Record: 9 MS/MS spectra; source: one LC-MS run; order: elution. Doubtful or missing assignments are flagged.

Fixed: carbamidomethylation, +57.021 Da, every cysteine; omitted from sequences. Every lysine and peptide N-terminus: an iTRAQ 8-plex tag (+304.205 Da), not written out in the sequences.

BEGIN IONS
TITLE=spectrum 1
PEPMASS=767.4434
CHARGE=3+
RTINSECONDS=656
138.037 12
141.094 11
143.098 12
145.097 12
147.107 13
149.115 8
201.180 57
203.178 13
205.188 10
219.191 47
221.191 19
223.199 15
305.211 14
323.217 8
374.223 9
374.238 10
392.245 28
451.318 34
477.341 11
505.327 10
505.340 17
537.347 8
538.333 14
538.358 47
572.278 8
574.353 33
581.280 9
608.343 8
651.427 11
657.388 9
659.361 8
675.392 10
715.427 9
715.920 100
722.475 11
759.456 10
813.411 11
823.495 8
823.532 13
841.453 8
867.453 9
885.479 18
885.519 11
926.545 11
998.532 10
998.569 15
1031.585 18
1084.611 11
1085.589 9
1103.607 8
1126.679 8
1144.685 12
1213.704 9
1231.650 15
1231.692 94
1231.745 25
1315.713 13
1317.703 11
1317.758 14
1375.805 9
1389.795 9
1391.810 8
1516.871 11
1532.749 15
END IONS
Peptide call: unidentified

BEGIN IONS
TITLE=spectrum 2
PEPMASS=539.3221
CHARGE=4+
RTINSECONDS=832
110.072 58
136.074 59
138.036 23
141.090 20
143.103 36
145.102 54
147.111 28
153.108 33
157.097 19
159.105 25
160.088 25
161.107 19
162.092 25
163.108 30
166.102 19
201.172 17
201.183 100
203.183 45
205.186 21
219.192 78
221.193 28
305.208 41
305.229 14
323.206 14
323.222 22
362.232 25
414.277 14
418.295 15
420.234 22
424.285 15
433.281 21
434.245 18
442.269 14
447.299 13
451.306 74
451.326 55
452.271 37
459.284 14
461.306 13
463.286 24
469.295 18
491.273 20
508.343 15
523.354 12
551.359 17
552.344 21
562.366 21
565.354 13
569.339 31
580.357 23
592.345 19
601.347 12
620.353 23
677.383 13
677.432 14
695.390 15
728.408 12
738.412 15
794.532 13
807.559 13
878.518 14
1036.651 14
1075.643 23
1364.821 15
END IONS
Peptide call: no confident match

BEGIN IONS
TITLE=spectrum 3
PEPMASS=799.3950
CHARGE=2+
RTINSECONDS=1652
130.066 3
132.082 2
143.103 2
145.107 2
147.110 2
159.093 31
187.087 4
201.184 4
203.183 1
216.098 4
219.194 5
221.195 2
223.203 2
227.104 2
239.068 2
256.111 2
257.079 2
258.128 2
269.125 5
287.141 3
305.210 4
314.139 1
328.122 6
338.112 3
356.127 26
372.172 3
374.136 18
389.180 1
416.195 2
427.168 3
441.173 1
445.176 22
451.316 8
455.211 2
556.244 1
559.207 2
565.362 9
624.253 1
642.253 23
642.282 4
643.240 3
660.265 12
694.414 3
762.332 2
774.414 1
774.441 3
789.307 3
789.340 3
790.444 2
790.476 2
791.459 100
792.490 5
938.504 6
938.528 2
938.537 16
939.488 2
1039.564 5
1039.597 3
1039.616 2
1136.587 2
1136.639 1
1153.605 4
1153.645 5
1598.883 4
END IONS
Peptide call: no peptide assigned

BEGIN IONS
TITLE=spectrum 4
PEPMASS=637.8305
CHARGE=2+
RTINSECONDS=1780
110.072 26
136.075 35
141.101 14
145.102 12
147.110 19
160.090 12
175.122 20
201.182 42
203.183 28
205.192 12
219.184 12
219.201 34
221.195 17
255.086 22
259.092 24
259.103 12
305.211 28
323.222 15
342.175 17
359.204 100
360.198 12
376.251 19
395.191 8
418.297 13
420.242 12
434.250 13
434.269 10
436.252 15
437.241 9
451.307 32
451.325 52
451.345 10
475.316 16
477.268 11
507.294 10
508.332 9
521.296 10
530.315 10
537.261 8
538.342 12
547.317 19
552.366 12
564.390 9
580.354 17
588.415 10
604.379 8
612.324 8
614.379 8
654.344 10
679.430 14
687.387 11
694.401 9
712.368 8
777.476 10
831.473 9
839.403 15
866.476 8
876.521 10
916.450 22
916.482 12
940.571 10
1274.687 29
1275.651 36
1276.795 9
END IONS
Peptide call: unknown

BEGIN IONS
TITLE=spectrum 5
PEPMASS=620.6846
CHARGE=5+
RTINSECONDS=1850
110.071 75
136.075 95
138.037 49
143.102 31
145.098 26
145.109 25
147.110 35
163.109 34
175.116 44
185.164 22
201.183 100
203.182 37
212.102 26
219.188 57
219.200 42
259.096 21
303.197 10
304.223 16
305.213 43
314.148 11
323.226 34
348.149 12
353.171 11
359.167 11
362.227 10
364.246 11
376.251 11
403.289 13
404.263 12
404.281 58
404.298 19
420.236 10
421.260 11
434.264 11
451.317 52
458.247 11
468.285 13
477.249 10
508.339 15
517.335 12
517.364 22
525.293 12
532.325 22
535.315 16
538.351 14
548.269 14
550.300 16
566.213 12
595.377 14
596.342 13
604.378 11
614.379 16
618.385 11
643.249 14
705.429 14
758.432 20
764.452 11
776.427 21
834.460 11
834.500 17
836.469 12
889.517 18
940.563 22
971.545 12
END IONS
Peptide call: no confident match

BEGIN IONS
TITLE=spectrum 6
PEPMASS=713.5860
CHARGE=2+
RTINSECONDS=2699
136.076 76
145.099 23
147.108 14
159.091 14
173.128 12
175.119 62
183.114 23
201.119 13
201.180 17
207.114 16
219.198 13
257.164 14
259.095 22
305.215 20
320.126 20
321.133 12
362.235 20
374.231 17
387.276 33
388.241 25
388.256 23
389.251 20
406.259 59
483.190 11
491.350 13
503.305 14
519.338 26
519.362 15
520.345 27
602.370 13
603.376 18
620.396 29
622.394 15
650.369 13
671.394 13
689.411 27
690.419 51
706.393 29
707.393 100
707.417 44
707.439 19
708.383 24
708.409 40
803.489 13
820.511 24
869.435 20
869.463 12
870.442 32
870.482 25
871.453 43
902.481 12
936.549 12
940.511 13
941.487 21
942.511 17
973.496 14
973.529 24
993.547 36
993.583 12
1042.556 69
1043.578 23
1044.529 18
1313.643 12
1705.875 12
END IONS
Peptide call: unassigned

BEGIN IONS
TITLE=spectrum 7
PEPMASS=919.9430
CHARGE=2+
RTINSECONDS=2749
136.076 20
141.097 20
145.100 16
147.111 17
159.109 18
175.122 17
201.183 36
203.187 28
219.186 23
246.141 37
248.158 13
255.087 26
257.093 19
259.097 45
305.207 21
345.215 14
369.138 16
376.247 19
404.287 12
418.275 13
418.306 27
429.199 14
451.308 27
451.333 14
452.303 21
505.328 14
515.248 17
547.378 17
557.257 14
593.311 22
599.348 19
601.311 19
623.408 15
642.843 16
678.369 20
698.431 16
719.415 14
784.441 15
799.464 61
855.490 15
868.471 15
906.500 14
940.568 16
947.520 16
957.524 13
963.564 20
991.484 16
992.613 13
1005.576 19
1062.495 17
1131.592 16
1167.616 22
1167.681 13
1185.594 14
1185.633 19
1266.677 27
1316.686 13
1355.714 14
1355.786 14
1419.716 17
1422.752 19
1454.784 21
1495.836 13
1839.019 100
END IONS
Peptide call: no peptide assigned

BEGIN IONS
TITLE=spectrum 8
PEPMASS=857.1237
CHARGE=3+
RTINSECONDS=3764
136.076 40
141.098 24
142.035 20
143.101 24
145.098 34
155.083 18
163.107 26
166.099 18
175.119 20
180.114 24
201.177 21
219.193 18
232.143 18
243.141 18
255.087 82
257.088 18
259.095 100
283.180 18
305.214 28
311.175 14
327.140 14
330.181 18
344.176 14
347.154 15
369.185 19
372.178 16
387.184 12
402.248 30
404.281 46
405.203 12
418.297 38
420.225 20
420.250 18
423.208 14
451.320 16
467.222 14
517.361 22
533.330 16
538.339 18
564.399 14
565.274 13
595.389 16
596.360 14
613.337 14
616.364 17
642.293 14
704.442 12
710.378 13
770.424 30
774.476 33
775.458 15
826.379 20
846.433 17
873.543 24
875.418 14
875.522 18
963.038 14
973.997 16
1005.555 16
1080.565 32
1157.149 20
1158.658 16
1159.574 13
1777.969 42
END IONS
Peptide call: unknown

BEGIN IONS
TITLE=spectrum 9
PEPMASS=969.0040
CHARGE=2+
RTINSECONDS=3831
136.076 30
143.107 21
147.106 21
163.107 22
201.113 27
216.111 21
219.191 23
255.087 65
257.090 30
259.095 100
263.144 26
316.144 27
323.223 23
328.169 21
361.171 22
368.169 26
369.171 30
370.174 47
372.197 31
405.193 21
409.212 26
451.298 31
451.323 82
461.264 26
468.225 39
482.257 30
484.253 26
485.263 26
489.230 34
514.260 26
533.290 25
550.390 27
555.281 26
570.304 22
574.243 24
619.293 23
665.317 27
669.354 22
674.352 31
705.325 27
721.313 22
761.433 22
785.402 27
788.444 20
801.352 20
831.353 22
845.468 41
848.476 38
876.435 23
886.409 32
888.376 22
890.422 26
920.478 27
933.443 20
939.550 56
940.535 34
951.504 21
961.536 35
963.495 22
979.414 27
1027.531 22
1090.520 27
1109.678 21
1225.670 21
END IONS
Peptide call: none found

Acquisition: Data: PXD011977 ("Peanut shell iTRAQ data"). The sample under study is from Arachis hypogaea. The sample: run type: fraction series; material: shell; extract: high-pH reversed-phase peptide fraction; itraq channels: mixed treatment conditions. enzyme=trypsin. Instrument for these spectra: TripleTOF 5600.